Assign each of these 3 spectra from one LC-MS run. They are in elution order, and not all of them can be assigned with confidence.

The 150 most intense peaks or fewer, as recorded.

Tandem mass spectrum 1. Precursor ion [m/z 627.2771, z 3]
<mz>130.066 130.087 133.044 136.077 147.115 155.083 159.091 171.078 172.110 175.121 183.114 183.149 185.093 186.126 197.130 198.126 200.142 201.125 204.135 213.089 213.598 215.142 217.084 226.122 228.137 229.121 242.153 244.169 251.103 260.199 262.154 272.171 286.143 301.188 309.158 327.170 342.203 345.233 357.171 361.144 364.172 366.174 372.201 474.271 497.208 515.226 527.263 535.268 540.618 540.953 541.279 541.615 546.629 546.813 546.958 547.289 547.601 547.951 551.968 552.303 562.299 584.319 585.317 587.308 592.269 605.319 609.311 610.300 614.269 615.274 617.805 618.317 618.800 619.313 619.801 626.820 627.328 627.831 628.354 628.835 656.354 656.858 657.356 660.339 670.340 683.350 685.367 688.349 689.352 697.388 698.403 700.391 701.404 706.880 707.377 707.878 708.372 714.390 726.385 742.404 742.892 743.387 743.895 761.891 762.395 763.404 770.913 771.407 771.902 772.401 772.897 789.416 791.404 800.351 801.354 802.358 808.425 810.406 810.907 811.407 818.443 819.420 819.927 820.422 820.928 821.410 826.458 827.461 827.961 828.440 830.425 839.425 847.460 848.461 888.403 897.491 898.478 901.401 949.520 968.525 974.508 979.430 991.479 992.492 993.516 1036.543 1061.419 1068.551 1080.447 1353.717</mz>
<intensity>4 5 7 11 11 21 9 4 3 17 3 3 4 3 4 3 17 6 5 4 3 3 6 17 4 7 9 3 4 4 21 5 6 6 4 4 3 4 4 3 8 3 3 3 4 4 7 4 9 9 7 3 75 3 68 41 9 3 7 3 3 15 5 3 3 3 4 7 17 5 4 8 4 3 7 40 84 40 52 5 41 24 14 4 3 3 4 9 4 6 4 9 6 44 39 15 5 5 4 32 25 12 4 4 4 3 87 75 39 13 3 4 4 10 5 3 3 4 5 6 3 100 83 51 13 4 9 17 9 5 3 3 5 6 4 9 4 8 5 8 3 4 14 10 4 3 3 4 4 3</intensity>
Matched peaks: 614.269 -> y5, 147.115 -> y1, 136.077 -> imm(Y), 800.351 -> y6, 688.349 -> b6, 159.091 -> imm(W), 364.172 -> y3, 901.401 -> y7, 541.279 -> b5, 133.044 -> imm(C(cam)), 130.087 -> y1-NH3, 204.135 -> y2, 615.274 -> y5 isotope, 801.354 -> y6 isotope, 979.430 -> b8, 689.352 -> b6 isotope, 670.340 -> b6-H2O, 802.358 -> y6 2nd isotope, 1061.419 -> y8, 186.126 -> y2-H2O
Proposed peptides:
  TGERPFMC(cam)TWSYC(cam)GK [high, 90%]
Chemical formula: C81H118N22O24S3 | Intensity explained: 8% | Bonds covered: 9 of 14 | From protein: Transcription factor Sp1 (SP1, P08047) | Position in protein: 651-665 | Peptide ends: one end was not made by the enzyme | Order not shown by the fragments: T1-P5, S11-Y12

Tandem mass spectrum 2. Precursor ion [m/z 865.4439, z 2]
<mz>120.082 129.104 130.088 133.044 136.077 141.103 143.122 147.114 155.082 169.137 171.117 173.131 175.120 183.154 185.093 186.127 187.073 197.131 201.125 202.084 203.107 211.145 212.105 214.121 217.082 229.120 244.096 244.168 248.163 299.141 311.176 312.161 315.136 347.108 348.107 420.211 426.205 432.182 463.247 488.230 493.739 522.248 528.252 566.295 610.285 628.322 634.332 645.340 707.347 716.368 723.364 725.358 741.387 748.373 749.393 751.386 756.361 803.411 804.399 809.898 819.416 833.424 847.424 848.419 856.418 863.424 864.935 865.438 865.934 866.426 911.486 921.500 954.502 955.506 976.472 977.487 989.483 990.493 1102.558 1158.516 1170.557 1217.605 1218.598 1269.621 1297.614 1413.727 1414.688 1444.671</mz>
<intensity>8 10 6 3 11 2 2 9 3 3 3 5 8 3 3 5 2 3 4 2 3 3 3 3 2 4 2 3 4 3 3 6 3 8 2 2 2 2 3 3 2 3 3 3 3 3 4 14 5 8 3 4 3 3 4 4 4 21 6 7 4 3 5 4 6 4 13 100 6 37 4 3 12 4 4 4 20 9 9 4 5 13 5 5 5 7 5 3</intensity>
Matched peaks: 865.438 -> prec++, 803.411 -> y8, 989.483 -> y9, 645.340 -> y6, 1217.605 -> y11, 990.493 -> y9 isotope, 1102.558 -> y10, 716.368 -> y7, 175.120 -> y1, 1413.727 -> y13, 865.934 -> prec++ isotope, 856.418 -> prec-H2O++, 1218.598 -> y11 isotope, 1269.621 -> b12, 707.347 -> y13++, 299.141 -> b3-H2O, 311.176 -> int NPV, 723.364 -> b7-H2O, 203.107 -> b2, 741.387 -> b7, 610.285 -> b6-H2O, 628.322 -> y6-NH3, 185.093 -> b2-H2O
Proposed peptides:
  TTNPVDLWSAPSSQAR [very high, 99%]
Chemical formula: C74H116N22O26 | Intensity explained: 46% | Bonds covered: 10 of 15 | From protein: NPC intracellular cholesterol transporter 1 (NPC1, O15118) | Position in protein: 374-389 | Peptide ends: one end was not made by the enzyme | Order not shown by the fragments: P4-V5, P11-S12, S13-A15

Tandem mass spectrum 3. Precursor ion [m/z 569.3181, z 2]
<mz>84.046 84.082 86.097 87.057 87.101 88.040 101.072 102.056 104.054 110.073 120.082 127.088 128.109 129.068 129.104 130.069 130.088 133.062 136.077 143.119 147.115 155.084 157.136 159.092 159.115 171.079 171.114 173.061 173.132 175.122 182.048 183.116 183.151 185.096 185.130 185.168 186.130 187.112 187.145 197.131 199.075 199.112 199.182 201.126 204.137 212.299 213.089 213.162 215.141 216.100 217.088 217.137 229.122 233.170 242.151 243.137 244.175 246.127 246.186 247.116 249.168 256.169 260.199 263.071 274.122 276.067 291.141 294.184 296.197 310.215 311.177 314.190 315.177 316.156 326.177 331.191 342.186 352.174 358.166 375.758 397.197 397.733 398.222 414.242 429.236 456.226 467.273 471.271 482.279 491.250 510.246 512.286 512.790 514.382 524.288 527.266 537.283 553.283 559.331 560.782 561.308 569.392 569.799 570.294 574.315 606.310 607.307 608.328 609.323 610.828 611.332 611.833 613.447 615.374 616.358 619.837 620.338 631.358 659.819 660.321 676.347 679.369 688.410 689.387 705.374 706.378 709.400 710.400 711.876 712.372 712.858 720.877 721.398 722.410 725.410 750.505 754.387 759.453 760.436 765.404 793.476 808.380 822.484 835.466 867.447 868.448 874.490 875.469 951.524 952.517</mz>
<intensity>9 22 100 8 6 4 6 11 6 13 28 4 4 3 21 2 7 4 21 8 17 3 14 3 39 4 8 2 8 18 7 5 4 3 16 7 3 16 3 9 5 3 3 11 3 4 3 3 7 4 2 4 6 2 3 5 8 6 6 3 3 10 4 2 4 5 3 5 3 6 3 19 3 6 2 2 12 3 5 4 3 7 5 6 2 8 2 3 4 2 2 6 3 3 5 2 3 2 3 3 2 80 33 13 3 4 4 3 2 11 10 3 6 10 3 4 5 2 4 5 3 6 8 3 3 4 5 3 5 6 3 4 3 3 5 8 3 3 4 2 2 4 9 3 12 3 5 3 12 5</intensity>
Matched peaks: 86.097 -> imm(L/I), 159.115 -> a2, 120.082 -> imm(F), 84.082 -> imm(K-NH3), 129.104 -> y1-H2O, 147.115 -> y1, 187.112 -> b2, 951.524 -> y8, 102.056 -> imm(E), 84.046 -> imm(E-H2O), 822.484 -> y7, 87.057 -> imm(N), 130.088 -> y1-NH3, 316.156 -> b3, 512.286 -> b5-H2O, 87.101 -> imm(L/I) isotope, 709.400 -> y6, 294.184 -> y2, 710.400 -> y6 isotope, 429.236 -> b4
Proposed peptides:
  SVELTNSLFK [moderate, 75%]

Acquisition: Source species: Homo sapiens. Recorded for this sample: strain: HK-2; material: cells; treatment: sodium oxalate. Protease for the digest: trypsin. For these measurements the instrument was Q Exactive and fragmentation was done by HCD.